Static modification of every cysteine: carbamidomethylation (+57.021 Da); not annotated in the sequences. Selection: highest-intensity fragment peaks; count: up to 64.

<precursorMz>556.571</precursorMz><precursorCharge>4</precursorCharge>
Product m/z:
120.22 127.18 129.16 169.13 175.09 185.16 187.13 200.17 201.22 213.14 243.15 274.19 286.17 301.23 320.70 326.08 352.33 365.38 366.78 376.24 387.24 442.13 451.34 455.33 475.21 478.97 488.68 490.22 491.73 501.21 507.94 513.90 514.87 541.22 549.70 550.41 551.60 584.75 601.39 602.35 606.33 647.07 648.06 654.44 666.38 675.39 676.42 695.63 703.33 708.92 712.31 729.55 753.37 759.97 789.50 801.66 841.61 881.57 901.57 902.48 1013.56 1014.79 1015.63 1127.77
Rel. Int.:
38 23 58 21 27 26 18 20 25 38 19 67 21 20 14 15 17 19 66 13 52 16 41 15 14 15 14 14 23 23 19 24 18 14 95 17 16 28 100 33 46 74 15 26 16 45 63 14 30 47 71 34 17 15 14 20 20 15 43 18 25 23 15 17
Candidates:
1. VWIRVFPDLPVTAKPTEVR - 99%
PTMs: none | Monoisotopic mass: 2222.2576 Da | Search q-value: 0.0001 | From protein: Large ribosomal subunit protein uL16 (rplP, A9W4Q8) | Residues: 64-82 | Order taken from the database: I3-V5, P7-D8, P10-V11, T12-A13, P15-E17
Ion assignments:
120.22	imm(F)
175.09	y1
274.19	y2
286.17	b2
301.23	y5^2
365.38	y6^2
366.78	y10^3
451.34	y8^2
475.21	y13^3
549.70	y10^2
601.39	y5
602.35	y5+i
606.33	y11^2
647.07	y17^3
654.44	b5
708.92	y18^3
712.31	b12^2 or y13^2
729.55	y6
881.57	b7-NH3
901.57	y8
902.48	y8+i
1013.56	b8

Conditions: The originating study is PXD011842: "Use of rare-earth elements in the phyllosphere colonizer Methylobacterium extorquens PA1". Sample organism: Methylorubrum extorquens PA1. Digestion: trypsin. Fragment spectra were generated by HCD and measured on Orbitrap Fusion. Fragment masses are of low resolution, good to about 0.5 m/z.